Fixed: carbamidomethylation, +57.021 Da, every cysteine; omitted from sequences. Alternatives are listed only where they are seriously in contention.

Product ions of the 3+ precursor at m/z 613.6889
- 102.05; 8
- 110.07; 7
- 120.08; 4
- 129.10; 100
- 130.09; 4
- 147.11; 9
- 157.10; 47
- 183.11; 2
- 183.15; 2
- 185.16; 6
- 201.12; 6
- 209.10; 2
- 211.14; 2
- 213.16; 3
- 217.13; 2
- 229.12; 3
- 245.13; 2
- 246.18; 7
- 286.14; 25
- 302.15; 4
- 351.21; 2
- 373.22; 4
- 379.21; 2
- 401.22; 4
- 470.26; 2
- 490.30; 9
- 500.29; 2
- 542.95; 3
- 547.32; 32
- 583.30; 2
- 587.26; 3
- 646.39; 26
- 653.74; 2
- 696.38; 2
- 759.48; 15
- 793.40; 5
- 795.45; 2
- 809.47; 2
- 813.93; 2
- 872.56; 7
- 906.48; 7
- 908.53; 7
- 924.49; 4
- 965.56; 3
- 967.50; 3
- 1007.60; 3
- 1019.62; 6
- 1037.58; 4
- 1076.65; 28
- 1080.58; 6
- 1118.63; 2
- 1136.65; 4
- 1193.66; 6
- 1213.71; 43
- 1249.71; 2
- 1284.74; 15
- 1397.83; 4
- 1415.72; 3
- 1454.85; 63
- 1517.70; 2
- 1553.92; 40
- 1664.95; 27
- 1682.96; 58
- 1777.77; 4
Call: GVEVGLAHGFLLVGPFVK (50%) or GVEVGLAHGFLIVGPFVK (50%)
These differ only by I and L, which have the same mass.
Observed mass: 1838.045 Da
Interpreted peaks (top candidate): {"102.05": "imm. E", "110.07": "imm. H", "120.08": "imm. F", "129.10": "a2", "130.09": "y1-NH3", "147.11": "y1", "157.10": "b2", "185.16": "int(LV-CO)", "201.12": "int(VE-CO)", "209.10": "int(AH)", "213.16": "int(LV)", "217.13": "int(PF-CO)", "229.12": "int(VE)", "245.13": "int(PF)", "246.18": "y2", "286.14": "b3", "302.15": "int(GPF)", "379.21": "int(GLAH)", "401.22": "int(VGPF)", "490.30": "y4", "547.32": "y5", "646.39": "y6", "759.48": "y7", "872.56": "y8", "967.50": "b10", "1019.62": "y9", "1076.65": "y10", "1080.58": "b11", "1193.66": "b12", "1213.71": "y11", "1284.74": "y12", "1397.83": "y13", "1454.85": "y14", "1553.92": "y15", "1664.95": "y16-H2O", "1682.96": "y16"}

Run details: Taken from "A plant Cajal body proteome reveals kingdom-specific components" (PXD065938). The sample analysed here came from Nicotiana benthamiana. Proteins were cut into peptides with trypsin. Where isotope peaks gave a fragment's charge, it was converted to its singly charged m/z.